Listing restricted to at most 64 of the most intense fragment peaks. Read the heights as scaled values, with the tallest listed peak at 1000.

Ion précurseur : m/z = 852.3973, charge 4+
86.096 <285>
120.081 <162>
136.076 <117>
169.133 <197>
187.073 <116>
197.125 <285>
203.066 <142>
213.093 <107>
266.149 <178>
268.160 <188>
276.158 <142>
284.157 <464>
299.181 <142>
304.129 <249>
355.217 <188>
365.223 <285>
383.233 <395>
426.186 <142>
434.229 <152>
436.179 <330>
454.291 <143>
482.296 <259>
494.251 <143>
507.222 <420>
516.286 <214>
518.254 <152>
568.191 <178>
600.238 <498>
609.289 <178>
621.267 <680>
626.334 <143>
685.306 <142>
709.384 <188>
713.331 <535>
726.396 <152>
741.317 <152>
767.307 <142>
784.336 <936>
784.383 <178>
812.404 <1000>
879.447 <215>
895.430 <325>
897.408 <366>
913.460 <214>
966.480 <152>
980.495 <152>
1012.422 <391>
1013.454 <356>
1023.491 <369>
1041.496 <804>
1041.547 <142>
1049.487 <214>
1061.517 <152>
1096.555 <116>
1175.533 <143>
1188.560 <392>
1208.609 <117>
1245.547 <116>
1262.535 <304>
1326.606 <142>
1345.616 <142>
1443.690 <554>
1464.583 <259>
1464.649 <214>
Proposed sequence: DAFEHIVTQFSSVPVSVVSDSYDIYNAC(cam)EK
P(correct): 0.99
Other contenders: none found
Mods: carbamidomethylation on C28
Calculated monoisotopic mass: 3405.5711 Da
Precursor error: -3.2 ppm
Explained intensity: 58%
Organism: Homo sapiens
Observed mass: 3405.560 Da
Order not shown by the fragments: D1-A2, F3-H5, T8-Q9, S11-V18, S19-D20, S21-Y22, E29-K30
Fragment assignments: 86.096 imm(L/I) | 120.081 imm(F) | 136.076 imm(Y) | 187.073 b2+ | 203.066 int SD | 276.158 y2+ | 436.179 y3+ | 482.296 int PVSVV | 507.222 y4+ | 600.238 b5+ | 621.267 y5+ | 713.331 b6+ | 767.307 y6-NH3+ | 784.336 y6+ | 812.404 b7+ | 895.430 b8-H2O+ | 897.408 y7+ | 913.460 b17-H2O++ | 1012.422 y8+ | 1023.491 b9-H2O+ | 1041.496 b9+ | 1188.560 b10+ | 1262.535 y10+ | 1345.616 b12-NH3+ | 1443.690 b13-H2O+ | 1464.583 y12+

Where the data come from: Sampled organism(s): Homo sapiens. Deep one-shot shotgun proteome profiling of an adult human dermal fibroblast cell line using a two-meter monolithic silica C18 capillary column without prefractionation. Triplicate measurements were merged to build a customised protein database for a project on iPS cells. Enzyme: trypsin. Spectra were acquired on TripleTOF 5600.